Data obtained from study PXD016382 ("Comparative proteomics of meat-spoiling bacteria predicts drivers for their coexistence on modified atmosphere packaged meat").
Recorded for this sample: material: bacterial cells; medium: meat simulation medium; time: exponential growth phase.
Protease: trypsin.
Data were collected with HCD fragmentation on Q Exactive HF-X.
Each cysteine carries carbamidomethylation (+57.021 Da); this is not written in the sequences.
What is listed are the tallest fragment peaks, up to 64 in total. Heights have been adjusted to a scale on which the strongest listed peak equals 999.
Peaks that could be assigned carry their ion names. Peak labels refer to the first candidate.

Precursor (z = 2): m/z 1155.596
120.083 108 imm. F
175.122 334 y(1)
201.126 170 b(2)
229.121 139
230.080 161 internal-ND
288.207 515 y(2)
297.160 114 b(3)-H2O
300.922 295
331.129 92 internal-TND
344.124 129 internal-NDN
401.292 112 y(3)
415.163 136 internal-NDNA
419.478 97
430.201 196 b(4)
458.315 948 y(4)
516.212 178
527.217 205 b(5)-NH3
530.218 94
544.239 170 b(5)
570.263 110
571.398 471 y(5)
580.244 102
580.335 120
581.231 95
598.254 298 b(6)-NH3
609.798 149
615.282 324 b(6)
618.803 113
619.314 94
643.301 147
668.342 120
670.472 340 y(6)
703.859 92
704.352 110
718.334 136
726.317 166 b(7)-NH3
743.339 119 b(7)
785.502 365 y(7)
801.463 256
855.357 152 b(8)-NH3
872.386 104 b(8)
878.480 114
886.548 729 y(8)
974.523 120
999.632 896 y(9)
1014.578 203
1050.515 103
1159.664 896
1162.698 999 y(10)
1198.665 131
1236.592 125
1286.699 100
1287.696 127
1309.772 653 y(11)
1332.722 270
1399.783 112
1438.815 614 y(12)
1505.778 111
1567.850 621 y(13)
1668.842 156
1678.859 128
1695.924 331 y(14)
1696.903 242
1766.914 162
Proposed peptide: VTNDNAQEEFYLTDVIGILR [probable]
Chemical formula: C102H160N26O35
Matched intensity: 66%
Cleavages seen: 17 of 19
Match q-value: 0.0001
Protein: Bifunctional protein GlmU (glmU, A0A1D2LGS4)
Organism: Brochothrix thermosphacta
Precursor neutral mass: 2309.177 Da
Order not shown by the fragments: V1-T2, N3-D4